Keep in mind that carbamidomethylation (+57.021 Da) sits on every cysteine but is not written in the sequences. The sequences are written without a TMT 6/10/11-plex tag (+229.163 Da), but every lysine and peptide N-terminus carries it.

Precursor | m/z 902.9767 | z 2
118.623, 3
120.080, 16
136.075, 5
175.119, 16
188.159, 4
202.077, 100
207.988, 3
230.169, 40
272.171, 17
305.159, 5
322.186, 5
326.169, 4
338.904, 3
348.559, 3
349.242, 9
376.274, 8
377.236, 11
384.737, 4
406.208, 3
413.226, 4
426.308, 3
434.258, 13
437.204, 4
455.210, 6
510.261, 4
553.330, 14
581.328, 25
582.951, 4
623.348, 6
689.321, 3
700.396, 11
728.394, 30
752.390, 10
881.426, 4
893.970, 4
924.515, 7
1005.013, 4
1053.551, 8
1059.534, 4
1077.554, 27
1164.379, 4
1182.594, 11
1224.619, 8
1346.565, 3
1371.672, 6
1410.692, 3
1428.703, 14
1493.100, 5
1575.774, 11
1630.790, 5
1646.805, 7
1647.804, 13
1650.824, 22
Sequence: FGFFPVEELSTFR
Reliability: very strong
Modified residues: only the fixed ones
Chemical formula: C85[13C]4H126N17[15N]O22
Monoisotopic mass: 1803.9399 Da
Matched intensity: 57%
Bonds covered: 10 of 12
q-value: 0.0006
Protein match: Transketolase (EU348_15280, A0A411DQ28)
Stretches of unproven order: P5-V6, S10-T11
Peak assignments: 175.119 y1 | 322.186 y2 | 510.261 y4 | 623.348 y5 | 752.390 y6 | 881.426 y7 | 1077.554 y9 | 1224.619 y10 | 1371.672 y11 | 1428.703 y12 | 377.236 b1 | 434.258 b2 | 581.328 b3 | 728.394 b4 | 924.515 b6 | 1053.551 b7 | 1182.594 b8 | 305.159 y2-NH3 | 406.208 y3-NH3 | 1059.534 y9-H2O | 1410.692 y12-H2O | 349.242 a1 | 553.330 a3 | 700.396 a4 | 893.970 precursor-H2O++ | 326.169 internal PVE | 455.210 internal PVEE | 120.080 imm(F) | 230.169 tag ion

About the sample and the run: Species: Chryseobacterium sp. P567. Sample details: strain: WX1; material: cells; time: 24 h; medium: doxycycline degradation medium. The peptides result from digestion with trypsin. Data were collected with HCD fragmentation on Orbitrap Exploris 480.